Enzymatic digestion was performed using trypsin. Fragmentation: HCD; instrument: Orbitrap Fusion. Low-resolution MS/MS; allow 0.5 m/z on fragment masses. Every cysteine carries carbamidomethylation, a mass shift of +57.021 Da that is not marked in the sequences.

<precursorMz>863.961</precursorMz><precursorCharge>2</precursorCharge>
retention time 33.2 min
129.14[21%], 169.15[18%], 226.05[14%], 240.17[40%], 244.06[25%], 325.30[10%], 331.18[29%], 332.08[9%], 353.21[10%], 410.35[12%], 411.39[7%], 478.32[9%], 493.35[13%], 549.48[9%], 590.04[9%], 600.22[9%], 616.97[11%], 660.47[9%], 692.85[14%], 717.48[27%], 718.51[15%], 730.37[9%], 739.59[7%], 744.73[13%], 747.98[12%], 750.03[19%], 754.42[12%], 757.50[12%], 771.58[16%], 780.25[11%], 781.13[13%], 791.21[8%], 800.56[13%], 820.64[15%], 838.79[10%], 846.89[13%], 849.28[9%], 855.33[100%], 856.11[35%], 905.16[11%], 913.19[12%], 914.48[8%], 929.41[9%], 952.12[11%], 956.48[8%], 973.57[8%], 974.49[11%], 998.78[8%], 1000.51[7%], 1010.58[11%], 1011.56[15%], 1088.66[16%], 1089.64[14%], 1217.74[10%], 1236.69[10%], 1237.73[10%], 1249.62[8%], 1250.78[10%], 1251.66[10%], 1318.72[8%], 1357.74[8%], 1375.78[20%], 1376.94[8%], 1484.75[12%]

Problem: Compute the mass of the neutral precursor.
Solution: 1725.907 Da, where the mass equals 2 times (m/z − 1.00728).

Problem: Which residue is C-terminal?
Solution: Residue: lysine (K).

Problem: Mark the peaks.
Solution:
| m/z | ion |
|---|---|
| 129.14 | y1-H2O |
| 169.15 | b2 |
| 226.05 | y2-H2O |
| 240.17 | b3 |
| 244.06 | y2 |
| 325.30 | a4 |
| 331.18 | y3 |
| 353.21 | b4 |
| 410.35 | b5 |
| 478.32 | y4 |
| 493.35 | b6-H2O |
| 549.48 | y5 |
| 590.04 | b12^2 |
| 717.48 | y7 |
| 718.51 | y7 M+1 |
| 744.73 | y14^2 |
| 754.42 | b8 |
| 780.25 | y15^2 |
| 855.33 | parent-H2O^2 |
| 956.48 | y9-NH3 |
| 973.57 | y9 |
| 1010.58 | b10 |
| 1088.66 | y10 |
| 1249.62 | b13 |
| 1357.74 | y13-NH3 |

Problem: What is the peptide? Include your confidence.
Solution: PAALGTKDQQPAAFSPK
Posterior probability: 0.99

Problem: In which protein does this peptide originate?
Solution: Putative PQQ-linked dehydrogenase (TK0001_4166, A0A2N9ATZ4), residues 414 to 430 (not unique: other genes encoding it, 2).

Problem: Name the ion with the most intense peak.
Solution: The signal at m/z 855.33 is annotated parent-H2O^2: the whole peptide after loss of water.